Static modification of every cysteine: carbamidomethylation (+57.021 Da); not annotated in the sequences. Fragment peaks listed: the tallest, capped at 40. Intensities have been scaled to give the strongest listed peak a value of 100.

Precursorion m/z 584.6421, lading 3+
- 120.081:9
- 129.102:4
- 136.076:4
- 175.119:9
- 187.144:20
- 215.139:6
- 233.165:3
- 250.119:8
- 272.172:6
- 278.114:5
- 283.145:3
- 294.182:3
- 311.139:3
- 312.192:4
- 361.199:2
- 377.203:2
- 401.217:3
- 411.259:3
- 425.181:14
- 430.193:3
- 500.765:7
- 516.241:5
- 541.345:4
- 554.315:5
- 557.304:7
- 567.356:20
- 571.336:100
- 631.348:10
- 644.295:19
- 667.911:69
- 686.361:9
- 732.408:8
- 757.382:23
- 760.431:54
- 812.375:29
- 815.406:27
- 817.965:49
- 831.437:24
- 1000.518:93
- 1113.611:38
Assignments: y1 = 175.119, y2 = 361.199, y4 = 571.336, y5 = 686.361, y6 = 815.406, y8 = 1000.518, y8 2+ = 500.765, y9 = 1113.611, y9 2+ = 557.304, b2 = 215.139, y4-NH3 = 554.315, a2 = 187.144, int(NY-CO) = 250.119, int(NY) = 278.114, int(YF-CO) = 283.145, int(YF) = 311.139, int(NYF) = 425.181, int(GKED) = 430.193, imm(F) = 120.081, imm(Y) = 136.076
Call: TLNYFIGKEDPLWR
Reliability: 99%
Lower-ranked matches: none
Modified residues: none
Calculated monoisotopic mass: 1750.9043 Da
Precursor mass error: +0.1 ppm
From protein: m7GpppX diphosphatase (PPAR00522_LOCUS9338, A0A7S0YF63)
Location: 287-300
Neutral mass: 1750.904 Da

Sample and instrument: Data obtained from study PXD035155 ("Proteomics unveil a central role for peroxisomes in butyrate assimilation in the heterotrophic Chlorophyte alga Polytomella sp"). Sample source (organism): Polytomella sp. SAG 198.80. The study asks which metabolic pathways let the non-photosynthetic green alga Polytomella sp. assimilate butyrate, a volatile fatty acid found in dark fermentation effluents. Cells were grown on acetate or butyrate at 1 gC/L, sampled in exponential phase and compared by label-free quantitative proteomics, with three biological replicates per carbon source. Sample conditions: strain: SAG 198.80; material: cells; medium: HBP medium with butyrate (1 gC/L); time: exponential growth phase. Digestion of the proteins employed trypsin. What were the spectra measured on? Q Exactive HF.